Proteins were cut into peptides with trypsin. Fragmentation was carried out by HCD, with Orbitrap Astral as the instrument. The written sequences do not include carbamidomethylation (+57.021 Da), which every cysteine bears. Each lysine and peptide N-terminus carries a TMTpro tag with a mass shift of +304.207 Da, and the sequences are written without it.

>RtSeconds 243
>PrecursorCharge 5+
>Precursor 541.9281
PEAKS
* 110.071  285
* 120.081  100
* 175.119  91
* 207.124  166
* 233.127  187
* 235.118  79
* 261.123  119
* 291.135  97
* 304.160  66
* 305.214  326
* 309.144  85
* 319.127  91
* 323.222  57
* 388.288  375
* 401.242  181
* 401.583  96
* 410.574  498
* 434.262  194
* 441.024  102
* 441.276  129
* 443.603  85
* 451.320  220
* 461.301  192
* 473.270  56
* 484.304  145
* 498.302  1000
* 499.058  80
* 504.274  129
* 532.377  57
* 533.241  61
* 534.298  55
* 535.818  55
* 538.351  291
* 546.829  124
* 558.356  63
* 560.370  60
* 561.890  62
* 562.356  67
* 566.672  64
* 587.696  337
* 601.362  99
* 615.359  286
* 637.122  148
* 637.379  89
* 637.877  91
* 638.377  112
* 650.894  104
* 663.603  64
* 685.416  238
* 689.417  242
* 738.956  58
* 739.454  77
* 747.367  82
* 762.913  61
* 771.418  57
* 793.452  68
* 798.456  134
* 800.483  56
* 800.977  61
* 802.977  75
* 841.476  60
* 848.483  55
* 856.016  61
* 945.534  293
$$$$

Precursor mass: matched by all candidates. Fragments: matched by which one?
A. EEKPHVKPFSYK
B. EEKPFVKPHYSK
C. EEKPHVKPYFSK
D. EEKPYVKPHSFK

Answer C: EEKPHVKPYFSK. Matched b and y ions stand at 14 for A, 6 for B, 16 for C and 7 for D.

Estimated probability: 99%
Explained peaks: 110.071 (imm H), 120.081 (imm F), 207.124 (internal-PH-28), 233.127 (internal-PY-28), 235.118 (internal-PH), 261.123 (internal-PY), 305.214 (tag ion), 410.574 (b5^3), 434.262 (b1), 443.603 (b6^3), 451.320 (y1), 473.270 (y5^2), 498.302 (b3^2), 532.377 (internal-VK), 538.351 (y2), 546.829 (b4^2), 587.696 (b7^3), 615.359 (b5^2), 685.416 (y3), 689.417 (y6^2), 738.956 (y7^2), 739.454 (y7^2 13C), 848.483 (y4), 856.016 (y9^2), 945.534 (y5)